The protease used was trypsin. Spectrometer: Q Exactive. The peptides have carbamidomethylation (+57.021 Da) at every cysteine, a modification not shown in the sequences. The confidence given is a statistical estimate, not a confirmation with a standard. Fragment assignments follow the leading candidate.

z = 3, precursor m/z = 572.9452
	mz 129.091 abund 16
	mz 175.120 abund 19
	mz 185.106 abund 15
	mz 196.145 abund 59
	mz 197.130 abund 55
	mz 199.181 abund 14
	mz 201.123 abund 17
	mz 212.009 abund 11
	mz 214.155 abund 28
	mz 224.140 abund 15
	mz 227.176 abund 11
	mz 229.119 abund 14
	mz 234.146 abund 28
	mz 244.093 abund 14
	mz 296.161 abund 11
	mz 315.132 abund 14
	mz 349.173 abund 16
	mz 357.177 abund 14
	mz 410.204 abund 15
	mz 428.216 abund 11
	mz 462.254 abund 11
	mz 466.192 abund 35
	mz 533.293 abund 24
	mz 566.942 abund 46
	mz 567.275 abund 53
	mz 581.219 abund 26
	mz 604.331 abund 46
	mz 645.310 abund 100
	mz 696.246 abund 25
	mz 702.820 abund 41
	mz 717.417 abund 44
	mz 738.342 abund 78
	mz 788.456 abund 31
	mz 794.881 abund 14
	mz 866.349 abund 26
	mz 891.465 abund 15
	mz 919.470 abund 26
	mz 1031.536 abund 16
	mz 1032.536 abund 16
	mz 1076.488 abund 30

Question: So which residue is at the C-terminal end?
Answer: The residue is arginine (R).

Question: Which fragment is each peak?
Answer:
175.120  y1
466.192  y3
581.219  y4
696.246  y5
866.349  y7
1076.488  y9
645.310  y11^2
702.820  y12^2
738.342  y13^2
794.881  y14^2
428.216  b4
224.140  b2-H2O
296.161  b3-NH3
410.204  b4-H2O
891.465  b9-NH3
214.155  a2
566.942  prec-H2O^3
567.275  prec-NH3^3
201.123  internal LD-CO
229.119  internal LD
244.093  internal ADG
357.177  internal LADG

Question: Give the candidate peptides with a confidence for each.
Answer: QLADGRPLGLDDCMR
Posterior probability: 0.99

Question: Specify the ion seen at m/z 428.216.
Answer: The peak at m/z 428.216 is the ion b4, which here means the first 4 residues (QLAD), charge 1+.